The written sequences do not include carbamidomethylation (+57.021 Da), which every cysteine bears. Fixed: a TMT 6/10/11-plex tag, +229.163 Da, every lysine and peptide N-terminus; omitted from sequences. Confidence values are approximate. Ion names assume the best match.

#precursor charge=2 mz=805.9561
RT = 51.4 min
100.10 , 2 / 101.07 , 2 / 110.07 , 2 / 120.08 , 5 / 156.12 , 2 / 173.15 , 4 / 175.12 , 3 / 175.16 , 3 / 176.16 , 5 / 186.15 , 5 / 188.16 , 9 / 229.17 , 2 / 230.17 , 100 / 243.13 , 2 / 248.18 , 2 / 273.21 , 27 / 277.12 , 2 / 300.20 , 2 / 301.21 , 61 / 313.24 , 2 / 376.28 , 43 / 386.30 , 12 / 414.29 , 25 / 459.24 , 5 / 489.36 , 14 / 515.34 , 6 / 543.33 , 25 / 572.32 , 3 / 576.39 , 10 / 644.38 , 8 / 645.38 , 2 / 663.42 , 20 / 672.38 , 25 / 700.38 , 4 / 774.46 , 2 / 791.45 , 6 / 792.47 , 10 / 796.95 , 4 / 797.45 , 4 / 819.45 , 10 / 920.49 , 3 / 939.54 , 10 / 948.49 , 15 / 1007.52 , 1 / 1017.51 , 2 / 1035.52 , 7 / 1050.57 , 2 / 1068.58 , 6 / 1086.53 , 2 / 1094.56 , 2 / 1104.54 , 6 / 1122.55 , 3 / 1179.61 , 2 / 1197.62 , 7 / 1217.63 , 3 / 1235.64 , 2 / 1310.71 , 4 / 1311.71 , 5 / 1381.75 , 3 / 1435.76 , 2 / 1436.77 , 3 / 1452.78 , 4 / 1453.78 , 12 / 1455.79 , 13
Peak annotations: 230.17 whole tag, 301.21 b1, 376.28 y1, 273.21 a1, 414.29 b2, 543.33 b3, 672.38 b4, 663.42 y4, 948.49 b6, 489.36 y2, 386.30 a2, 576.39 y3, 939.54 y6, 792.47 y5, 819.45 b5, 644.38 a4, 1035.52 b7, 1197.62 y8, 791.45 a5, 515.34 a3, 1068.58 y7, 1104.54 b8-18, 120.08 immonium F, 1311.71 y9+i, 1310.71 y9, 797.45 parent-18^2+i, 796.95 parent-18^2, 1217.63 b9-18, 1122.55 b8, 920.49 a6, 774.46 y5-18, 1017.51 b7-18, 243.13 IE internal, 277.12 EF internal, 1179.61 y8-18, 1235.64 b9, 1050.57 y7-18, 1094.56 a8, 1007.52 a7
Peptide matches:
#1 AIEEFESSLK (99%)
Elemental formula: C67[13C]8H121N13[15N]2O23; Monoisotopic mass: 1609.8969 Da; Explained intensity: 84%; Cleavages seen: 9 of 9; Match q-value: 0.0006; Source protein: Dystonin (Dst, Q91ZU6); Protein's organism: Mus musculus

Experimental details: Sample organism: Mus musculus. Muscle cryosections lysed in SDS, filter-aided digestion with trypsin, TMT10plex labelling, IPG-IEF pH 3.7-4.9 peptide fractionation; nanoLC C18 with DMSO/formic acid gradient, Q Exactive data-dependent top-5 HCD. Conditions of this sample: strain: C57BL/6 background; material: tibialis anterior muscle; health: mixed: healthy and Duchenne muscular dystrophy models; time: 16 weeks of age; multiplexed genotypes: wild type, mdx, mdx52 (3 mice each); fraction: IEF fraction 37. Digestion protease: trypsin. Fragmentation: HCD; instrument: Q Exactive.